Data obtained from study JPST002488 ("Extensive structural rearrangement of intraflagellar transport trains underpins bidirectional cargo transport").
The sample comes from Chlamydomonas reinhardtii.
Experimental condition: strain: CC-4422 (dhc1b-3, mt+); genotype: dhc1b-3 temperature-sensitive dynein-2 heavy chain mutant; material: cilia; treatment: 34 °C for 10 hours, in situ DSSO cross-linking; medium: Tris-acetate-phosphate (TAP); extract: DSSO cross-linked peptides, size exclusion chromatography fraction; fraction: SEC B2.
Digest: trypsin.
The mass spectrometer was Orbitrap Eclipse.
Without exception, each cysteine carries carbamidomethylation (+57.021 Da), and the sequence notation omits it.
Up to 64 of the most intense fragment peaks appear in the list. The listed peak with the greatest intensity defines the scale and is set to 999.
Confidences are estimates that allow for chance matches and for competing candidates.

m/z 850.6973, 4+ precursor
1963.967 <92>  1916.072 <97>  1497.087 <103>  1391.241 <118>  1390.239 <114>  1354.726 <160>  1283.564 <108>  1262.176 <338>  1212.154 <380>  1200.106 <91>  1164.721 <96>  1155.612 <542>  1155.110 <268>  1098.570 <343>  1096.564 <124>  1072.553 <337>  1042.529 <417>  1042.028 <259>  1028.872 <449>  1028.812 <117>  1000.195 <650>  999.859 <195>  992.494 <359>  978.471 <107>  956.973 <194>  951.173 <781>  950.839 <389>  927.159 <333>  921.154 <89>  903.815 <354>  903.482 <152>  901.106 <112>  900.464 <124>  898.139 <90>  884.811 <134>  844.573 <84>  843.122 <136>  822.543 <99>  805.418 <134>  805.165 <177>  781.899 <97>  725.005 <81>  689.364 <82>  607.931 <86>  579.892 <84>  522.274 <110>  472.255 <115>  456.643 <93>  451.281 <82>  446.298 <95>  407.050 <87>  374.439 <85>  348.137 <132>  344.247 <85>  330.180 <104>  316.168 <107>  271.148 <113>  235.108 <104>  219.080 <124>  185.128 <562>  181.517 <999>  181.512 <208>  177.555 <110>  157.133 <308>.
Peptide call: LAMSFAAGQTLLLVADVHREICEDEAISLVK, strong
Modifications: only the fixed ones
Error: +0.7 ppm
Share of listed intensity explained: 60%
Cleavages seen: 14 of 30
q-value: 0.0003
Taxon: Chlamydomonas reinhardtii
Observed mass: 3398.760 Da
Identified fragments:
1963.967 <92>(n/a)  1916.072 <97>(n/a)  1497.087 <103>(n/a)  1391.241 <118>(n/a)  1390.239 <114>(y25(2+))  1354.726 <160>(y24(2+))  1283.564 <108>(n/a)  1262.176 <338>(y22(2+))  1212.154 <380>(n/a)  1200.106 <91>(n/a)  1164.721 <96>(n/a)  1155.612 <542>(y20(2+) 13C)  1155.110 <268>(y20(2+))  1098.570 <343>(y19(2+))  1096.564 <124>(n/a)  1072.553 <337>(y29(3+))  1042.529 <417>(y18(2+) 13C)  1042.028 <259>(y18(2+))  1028.872 <449>(y28(3+))  1028.812 <117>(n/a)  1000.195 <650>(y27(3+) 13C)  999.859 <195>(y27(3+))  992.494 <359>(y17(2+))  978.471 <107>(b10)  956.973 <194>(y16(2+))  951.173 <781>(y26(3+) 13C)  950.839 <389>(y26(3+))  927.159 <333>(y25(3+))  921.154 <89>(n/a)  903.815 <354>(y24(3+) 13C)  903.482 <152>(y24(3+))  901.106 <112>(n/a)  900.464 <124>(n/a)  898.139 <90>(n/a)  884.811 <134>(n/a)  844.573 <84>(n/a)  843.122 <136>(n/a)  822.543 <99>(n/a)  805.418 <134>(n/a)  805.165 <177>(n/a)  781.899 <97>(n/a)  725.005 <81>(n/a)  689.364 <82>(n/a)  607.931 <86>(n/a)  579.892 <84>(n/a)  522.274 <110>(internal-VHRE)  472.255 <115>(n/a)  456.643 <93>(n/a)  451.281 <82>(n/a)  446.298 <95>(y4)  407.050 <87>(n/a)  374.439 <85>(n/a)  348.137 <132>(n/a)  344.247 <85>(n/a)  330.180 <104>(n/a)  316.168 <107>(b3)  271.148 <113>(n/a)  235.108 <104>(n/a)  219.080 <124>(n/a)  185.128 <562>(b2)  181.517 <999>(n/a)  181.512 <208>(n/a)  177.555 <110>(n/a)  157.133 <308>(a2).